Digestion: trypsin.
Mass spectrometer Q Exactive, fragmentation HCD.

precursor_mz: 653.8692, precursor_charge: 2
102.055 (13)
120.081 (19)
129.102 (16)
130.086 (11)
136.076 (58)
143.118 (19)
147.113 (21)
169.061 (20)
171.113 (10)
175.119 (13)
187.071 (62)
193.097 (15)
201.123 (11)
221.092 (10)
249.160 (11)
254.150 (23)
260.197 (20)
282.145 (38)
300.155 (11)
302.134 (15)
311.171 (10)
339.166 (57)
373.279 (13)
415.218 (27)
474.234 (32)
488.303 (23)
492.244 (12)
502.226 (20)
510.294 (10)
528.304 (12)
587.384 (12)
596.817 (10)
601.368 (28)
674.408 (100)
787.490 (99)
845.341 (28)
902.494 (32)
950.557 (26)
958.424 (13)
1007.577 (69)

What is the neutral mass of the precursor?
With 1.00728 as the proton mass, (m/z − 1.00728) × 2 = 1305.724 Da.

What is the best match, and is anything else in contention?
* EGLGYISVDLLK (secure, 99%)

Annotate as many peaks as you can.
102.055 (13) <a1>
120.081 (19) <?>
129.102 (16) <y1-H2O>
130.086 (11) <y1-NH3>
136.076 (58) <immonium Y>
143.118 (19) <internal-GL-CO>
147.113 (21) <y1>
169.061 (20) <b2-H2O>
171.113 (10) <internal-GL>
175.119 (13) <?>
187.071 (62) <b2>
193.097 (15) <internal-GY-CO>
201.123 (11) <internal-IS>
221.092 (10) <internal-GY>
249.160 (11) <?>
254.150 (23) <?>
260.197 (20) <y2>
282.145 (38) <b3-H2O>
300.155 (11) <b3>
302.134 (15) <internal-SVD>
311.171 (10) <?>
339.166 (57) <b4-H2O>
373.279 (13) <y3>
415.218 (27) <internal-ISVD>
474.234 (32) <?>
488.303 (23) <y4>
492.244 (12) <?>
502.226 (20) <b5-H2O>
510.294 (10) <?>
528.304 (12) <?>
587.384 (12) <?>
596.817 (10) <?>
601.368 (28) <?>
674.408 (100) <y6>
787.490 (99) <y7>
845.341 (28) <?>
902.494 (32) <?>
950.557 (26) <y8>
958.424 (13) <?>
1007.577 (69) <y9>
Likely interfering peptide: GHYTEGAELVDSVLDVVR (3+, m/z 653.67): 175.119 = y1 | 601.368 = y5 | 845.341 = b8 | 902.494 = y8 | 958.424 = b9